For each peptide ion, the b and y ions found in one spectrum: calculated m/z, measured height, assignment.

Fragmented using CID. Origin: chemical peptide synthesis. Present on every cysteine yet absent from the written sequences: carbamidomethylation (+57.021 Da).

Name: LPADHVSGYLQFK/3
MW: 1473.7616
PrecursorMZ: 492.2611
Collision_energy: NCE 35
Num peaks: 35
147.113 1 y1+
211.144 2 b2+
267.637 1 b5++
282.181 1 b3+
294.181 1 y2+
317.171 4 b6++
349.697 1 y5++
360.687 3 b7++
378.208 1 y6++
389.198 1 b8++
397.208 1 b4+
421.724 3 y7++
422.240 2 y3+
470.730 2 b9++
471.258 4 y8++
527.272 1 b10++
534.267 9 b5+
535.324 5 y4+
539.788 2 y9++
591.301 1 b11++
632.820 19 y11++
633.336 17 b6+
664.835 1 b12++
681.346 100 y12++
698.387 1 y5+
720.367 1 b7+
755.409 6 y6+
777.389 1 b8+
842.441 11 y7+
940.452 1 b9+
941.509 1 y8+
1053.536 1 b10+
1078.568 1 y9+
1181.595 1 b11+
1193.595 1 y10+

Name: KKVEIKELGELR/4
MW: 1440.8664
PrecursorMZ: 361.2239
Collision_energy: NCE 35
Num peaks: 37
129.102 6 b2++
144.605 5 y2++
175.119 16 y1+
200.136 12 b5+++
209.126 1 y3++
237.637 7 y4++
242.834 1 b6+++
243.158 1 b4++
257.197 1 b2+
282.168 1 y7+++
288.203 100 y2+
294.179 4 y5++
299.700 2 b5++
319.862 3 y8+++
323.543 5 b8+++
342.550 6 b9+++
356.266 2 b3+
363.747 1 b6++
385.564 5 b10+++
395.899 4 y10+++
417.246 40 y3+
422.748 13 y7++
423.259 13 b11+++
428.269 5 b7++
438.598 19 y11+++
474.267 31 y4+
479.290 15 y8++
484.811 3 b8++
485.308 3 b4+
513.321 7 b9++
543.811 2 y9++
577.843 2 b10++
587.351 3 y5+
593.346 2 y10++
598.392 2 b5+
634.385 1 b11++
716.394 2 y6+

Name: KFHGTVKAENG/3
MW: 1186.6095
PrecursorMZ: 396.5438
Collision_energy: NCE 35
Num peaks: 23
190.082 3 y2+
207.118 7 b3++
276.171 3 b2+
286.153 10 b5++
309.166 8 y6++
319.125 44 y3+
335.687 16 b6++
388.201 100 y8++
390.162 2 y4+
413.230 18 b3+
435.253 5 b8++
456.730 7 y9++
470.251 4 b4+
499.775 70 b9++
518.257 25 y5+
530.265 25 y10++
556.796 42 b10++
571.299 2 b5+
617.325 15 y6+
670.367 1 b6+
718.373 4 y7+
775.394 1 y8+
798.462 1 b7+

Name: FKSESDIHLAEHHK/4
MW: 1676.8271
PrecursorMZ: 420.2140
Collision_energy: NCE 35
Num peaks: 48
141.082 1 y3+++
142.589 1 y2++
147.113 4 y1+
182.105 1 b3++
184.096 1 y4+++
207.775 1 y5+++
211.119 3 y3++
245.470 1 y6+++
246.626 2 b4++
276.171 14 b2+
284.172 2 y2+
290.142 1 b5++
291.156 7 y7+++
311.159 3 y5++
328.851 100 y8+++
347.656 4 b6++
353.182 2 b9+++
363.203 5 b3+
367.193 10 y9+++
367.701 10 y6++
376.861 3 b10+++
396.204 11 y10+++
404.198 5 b7++
421.231 1 y3+
436.230 18 y7++
439.218 4 y11+++
468.229 27 y12+++
492.245 12 b4+
492.772 12 y8++
511.248 33 b13+++
529.269 6 b9++
550.273 10 y4+
550.286 10 y9++
564.788 4 b10++
579.277 2 b5+
593.802 51 y10++
621.310 4 y5+
629.309 9 b11++
658.323 5 y11++
694.304 33 b6+
697.839 12 b12++
701.839 3 y12++
734.394 2 y6+
766.368 1 b13++
807.388 1 b7+
871.453 1 y7+
944.447 1 b8+
1128.568 1 b10+

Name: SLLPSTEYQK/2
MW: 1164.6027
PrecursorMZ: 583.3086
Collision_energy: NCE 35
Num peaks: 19
201.123 16 b2+
275.171 1 y2+
314.207 27 b3+
378.182 1 y6++
411.260 1 b4+
426.709 31 y7++
438.235 1 y3+
483.251 48 y8++
498.292 1 b5+
539.793 1 y9++
567.277 1 y4+
599.340 1 b6+
668.325 1 y5+
728.383 1 b7+
755.357 2 y6+
852.410 100 y7+
891.446 1 b8+
965.494 11 y8+
1019.504 2 b9+

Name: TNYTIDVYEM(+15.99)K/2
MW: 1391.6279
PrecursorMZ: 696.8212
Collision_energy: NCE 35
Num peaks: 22
216.098 15 b2+
294.148 6 y2+
343.165 1 y5++
379.161 17 b3+
423.191 16 y3+
457.220 1 y7++
480.209 14 b4+
586.254 70 y4+
589.276 15 y9++
593.293 18 b5+
646.297 2 y10++
685.323 17 y5+
708.320 6 b6+
800.349 100 y6+
807.388 18 b7+
913.434 57 y7+
970.452 9 b8+
1014.481 75 y8+
1099.494 4 b9+
1177.545 68 y9+
1246.530 4 b10+
1291.588 1 y10+

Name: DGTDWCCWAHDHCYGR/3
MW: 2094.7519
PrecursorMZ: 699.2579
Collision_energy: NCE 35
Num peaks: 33
232.140 1 y2+
274.103 4 b3+
278.121 1 y4++
346.650 5 y5++
389.130 7 b4+
395.204 4 y3+
404.164 3 y6++
472.693 12 y7++
508.212 15 y8++
555.234 7 y4+
575.210 7 b5+
601.251 15 y9++
681.267 64 y10++
692.293 5 y5+
735.240 3 b6+
761.282 100 y11++
771.270 3 b12++
807.320 4 y6+
854.322 98 y12++
895.271 1 b7+
911.835 82 y13++
932.817 1 b14++
944.379 2 y7+
961.327 1 b15++
962.359 11 y14++
990.870 1 y15++
1015.416 1 y8+
1081.350 1 b8+
1152.387 1 b9+
1201.496 1 y9+
1289.446 1 b10+
1361.526 1 y10+
1404.473 1 b11+